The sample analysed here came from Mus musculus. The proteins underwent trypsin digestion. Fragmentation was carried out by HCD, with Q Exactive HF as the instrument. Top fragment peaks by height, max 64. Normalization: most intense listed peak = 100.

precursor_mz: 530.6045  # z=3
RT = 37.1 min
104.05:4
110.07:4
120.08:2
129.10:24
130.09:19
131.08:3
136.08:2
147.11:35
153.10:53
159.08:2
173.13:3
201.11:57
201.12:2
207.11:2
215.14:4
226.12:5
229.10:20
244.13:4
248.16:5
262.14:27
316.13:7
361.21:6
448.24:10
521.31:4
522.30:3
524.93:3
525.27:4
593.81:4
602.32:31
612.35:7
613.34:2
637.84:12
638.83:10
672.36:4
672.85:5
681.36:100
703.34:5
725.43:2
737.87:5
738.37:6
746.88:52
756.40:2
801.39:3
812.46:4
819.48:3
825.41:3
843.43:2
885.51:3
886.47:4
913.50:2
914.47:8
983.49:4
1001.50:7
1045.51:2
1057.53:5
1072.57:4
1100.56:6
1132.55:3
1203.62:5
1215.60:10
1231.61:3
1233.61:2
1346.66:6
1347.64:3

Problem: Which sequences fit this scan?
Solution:
  PMSAPSRSSGALSVDK (confident)

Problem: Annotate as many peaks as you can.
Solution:
681.36	y14 2+
201.11	a2
746.88	y15 2+
147.11	y1
602.32	y12 2+
262.14	y2
129.10	y1-H2O
229.10	b2
130.09	y1-NH3
637.84	y13 2+
448.24	y4
316.13	b3
738.37	y15-H2O 2+ 13C
361.21	y3
737.87	y15-H2O 2+
1203.62	y12
593.81	y12-NH3 2+
672.36	y7-NH3
525.27	precursor-NH3 3+ 13C
104.05	immonium M
244.13	y2-H2O
173.13	int LS-CO
524.93	precursor-NH3 3+
131.08	int SA-CO
159.08	int SA
201.12	int LS

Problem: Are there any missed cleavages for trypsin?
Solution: Yes: after R7 (1 in all).

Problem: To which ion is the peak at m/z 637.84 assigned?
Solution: That's y13 2+ at m/z 637.84, in other words the last 13 residues (APSRSSGALSVDK), charge 2+.

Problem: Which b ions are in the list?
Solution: b2 and b3.

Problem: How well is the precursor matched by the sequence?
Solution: Theoretical m/z = 530.6032, thus error = +2.4 ppm.